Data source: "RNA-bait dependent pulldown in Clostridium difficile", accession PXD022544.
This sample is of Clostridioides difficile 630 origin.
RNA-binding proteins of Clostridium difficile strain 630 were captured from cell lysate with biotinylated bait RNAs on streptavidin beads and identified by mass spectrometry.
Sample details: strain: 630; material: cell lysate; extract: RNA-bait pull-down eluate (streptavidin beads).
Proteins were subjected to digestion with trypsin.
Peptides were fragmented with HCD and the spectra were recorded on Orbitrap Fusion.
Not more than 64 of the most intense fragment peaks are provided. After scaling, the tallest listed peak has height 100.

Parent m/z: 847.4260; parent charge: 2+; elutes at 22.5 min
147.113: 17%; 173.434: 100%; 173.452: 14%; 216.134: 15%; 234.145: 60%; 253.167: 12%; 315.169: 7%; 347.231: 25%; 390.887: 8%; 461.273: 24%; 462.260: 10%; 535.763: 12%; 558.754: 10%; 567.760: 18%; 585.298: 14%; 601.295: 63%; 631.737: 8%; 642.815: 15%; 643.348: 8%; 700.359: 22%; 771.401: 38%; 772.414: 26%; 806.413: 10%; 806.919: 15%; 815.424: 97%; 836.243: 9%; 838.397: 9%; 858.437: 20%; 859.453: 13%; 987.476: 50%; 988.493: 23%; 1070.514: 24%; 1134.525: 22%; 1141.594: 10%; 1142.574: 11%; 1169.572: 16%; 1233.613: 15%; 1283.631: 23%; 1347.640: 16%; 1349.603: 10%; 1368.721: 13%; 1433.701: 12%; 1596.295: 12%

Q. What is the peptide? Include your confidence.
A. IRDTDVASEM(ox)VNLSK
Match probability: 99%

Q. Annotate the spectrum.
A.
  147.113 y1
  216.134 y2-H2O
  234.145 y2
  253.167 b2-NH3
  315.169 internal NLS
  347.231 y3
  461.273 y4
  558.754 b10-H2O^2
  567.760 b10^2
  601.295 b5
  700.359 b6
  771.401 b7
  815.424 precursor-CH4SO^2
  858.437 b8
  859.453 y8-CH4SO
  987.476 b9
  1070.514 b10-CH4SO
  1134.525 b10
  1283.631 b12-CH4SO
  1347.640 b12